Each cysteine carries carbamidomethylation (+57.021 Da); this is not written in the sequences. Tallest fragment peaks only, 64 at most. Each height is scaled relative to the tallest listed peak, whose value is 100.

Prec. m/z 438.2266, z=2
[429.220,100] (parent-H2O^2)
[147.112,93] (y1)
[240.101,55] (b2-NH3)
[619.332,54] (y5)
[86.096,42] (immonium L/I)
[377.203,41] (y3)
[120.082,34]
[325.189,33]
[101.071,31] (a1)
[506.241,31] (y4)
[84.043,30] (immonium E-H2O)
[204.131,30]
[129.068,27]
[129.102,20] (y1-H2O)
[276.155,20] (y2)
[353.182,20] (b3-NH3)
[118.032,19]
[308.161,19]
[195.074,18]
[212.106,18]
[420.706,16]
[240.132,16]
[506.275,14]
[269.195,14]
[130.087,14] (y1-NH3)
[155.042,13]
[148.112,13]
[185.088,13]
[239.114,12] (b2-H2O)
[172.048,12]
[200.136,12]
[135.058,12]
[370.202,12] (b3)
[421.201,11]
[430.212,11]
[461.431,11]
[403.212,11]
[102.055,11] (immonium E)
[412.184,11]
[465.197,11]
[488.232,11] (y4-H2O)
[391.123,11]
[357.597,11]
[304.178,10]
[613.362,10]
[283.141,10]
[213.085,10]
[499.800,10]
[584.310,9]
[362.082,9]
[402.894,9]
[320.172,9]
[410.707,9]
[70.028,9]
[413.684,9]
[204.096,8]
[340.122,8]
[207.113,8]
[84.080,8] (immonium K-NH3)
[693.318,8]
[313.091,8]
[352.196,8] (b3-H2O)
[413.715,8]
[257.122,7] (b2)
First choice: QQLETEK
Assignment confidence: secure, 99%
Molecular formula: C36H62N10O15
Mass error: -1.1 ppm
Matched intensity: 51%
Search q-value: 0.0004
Species: Homo sapiens
Measured neutral mass: 874.439 Da

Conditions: This one is from Homo sapiens. The sample: material: kidney explant tissue (formalin-fixed paraffin-embedded); clinical group: diabetic kidney disease. The digesting enzyme was trypsin. Spectra were recorded on 6550 iFunnel Q-TOF LC/MS using CID fragmentation.